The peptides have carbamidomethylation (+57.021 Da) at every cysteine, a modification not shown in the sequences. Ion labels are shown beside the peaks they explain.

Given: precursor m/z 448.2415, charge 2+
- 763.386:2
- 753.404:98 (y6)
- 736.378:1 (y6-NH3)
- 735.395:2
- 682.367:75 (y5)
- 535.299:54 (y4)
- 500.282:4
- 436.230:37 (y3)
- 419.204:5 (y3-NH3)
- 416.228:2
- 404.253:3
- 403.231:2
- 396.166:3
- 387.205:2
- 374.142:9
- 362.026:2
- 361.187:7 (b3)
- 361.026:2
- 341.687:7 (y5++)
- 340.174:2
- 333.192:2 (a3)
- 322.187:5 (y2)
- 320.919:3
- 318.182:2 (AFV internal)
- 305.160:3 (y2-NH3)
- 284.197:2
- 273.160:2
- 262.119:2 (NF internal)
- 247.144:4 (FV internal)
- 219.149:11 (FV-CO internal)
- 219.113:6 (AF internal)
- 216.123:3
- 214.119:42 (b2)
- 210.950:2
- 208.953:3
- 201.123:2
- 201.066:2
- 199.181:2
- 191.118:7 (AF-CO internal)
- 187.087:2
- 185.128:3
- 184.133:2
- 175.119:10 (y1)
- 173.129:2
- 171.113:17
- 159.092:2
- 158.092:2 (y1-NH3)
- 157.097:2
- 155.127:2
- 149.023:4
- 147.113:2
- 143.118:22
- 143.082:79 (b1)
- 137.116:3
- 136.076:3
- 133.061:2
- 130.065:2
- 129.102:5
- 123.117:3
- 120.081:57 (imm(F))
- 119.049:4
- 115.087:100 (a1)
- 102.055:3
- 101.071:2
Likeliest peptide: [+43.0058]-VAFVNFR - very high
Modifications: carbamylation on the N-terminus
Intensity explained: 81%
Bonds covered: 6 of 6
Protein: RNA-binding protein 15 (RBM15, Q96T37)
Position in protein: 217-223
Species: Homo sapiens
Measured neutral mass: 894.468 Da
Stretches of unproven order: none

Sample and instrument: The sample was sourced from Homo sapiens. Recorded for this sample: material: cells; strain: 143B.TK- and its rho0 derivative (mixed); method: SILAC labelling, Q Exactive; silac mix: rho0 cells versus parental 143B.TK- cells. Protein digestion was performed with trypsin. Fragmented by HCD.